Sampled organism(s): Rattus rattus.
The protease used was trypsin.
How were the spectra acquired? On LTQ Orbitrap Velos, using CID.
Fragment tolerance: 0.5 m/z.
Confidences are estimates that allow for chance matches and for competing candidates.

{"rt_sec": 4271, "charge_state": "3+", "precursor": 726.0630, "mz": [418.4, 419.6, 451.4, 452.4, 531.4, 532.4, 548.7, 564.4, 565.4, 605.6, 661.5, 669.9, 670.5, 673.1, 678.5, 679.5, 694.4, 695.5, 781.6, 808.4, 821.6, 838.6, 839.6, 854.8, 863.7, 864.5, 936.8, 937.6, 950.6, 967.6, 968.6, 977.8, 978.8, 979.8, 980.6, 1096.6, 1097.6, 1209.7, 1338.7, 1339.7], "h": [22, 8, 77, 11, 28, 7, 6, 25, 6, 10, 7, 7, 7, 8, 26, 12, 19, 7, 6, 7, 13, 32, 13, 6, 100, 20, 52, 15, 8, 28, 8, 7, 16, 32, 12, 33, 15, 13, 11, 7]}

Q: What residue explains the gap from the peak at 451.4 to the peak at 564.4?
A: The gap comes to 113.0. The residue that fits is leucine or isoleucine (L/I), residue mass 113.1.

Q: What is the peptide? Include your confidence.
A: (+304.21)-IIYSGEELEC(+57.02)NLK(+304.21)
Confidence: 0.99

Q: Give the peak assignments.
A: 418.4 is b1, 451.4 is y1, 452.4 is y1+i, 531.4 is b2, 532.4 is b2+i, 564.4 is y2, 565.4 is y2+i, 605.6 is y7^2 or b8^2, 678.5 is y3, 679.5 is y3+i, 694.4 is b3, 695.5 is b3+i, 781.6 is b4, 821.6 is y4-17 or b5-17, 838.6 is b5 or y4, 863.7 is b12^2, 950.6 is y5-17, 967.6 is b6 or y5, 1096.6 is b7, 1097.6 is b7+i, 1209.7 is y7 or b8, 1338.7 is y8 or b9

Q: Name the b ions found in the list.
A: b1, b2, b3, b4, b7 and b12.

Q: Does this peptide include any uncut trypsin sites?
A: No.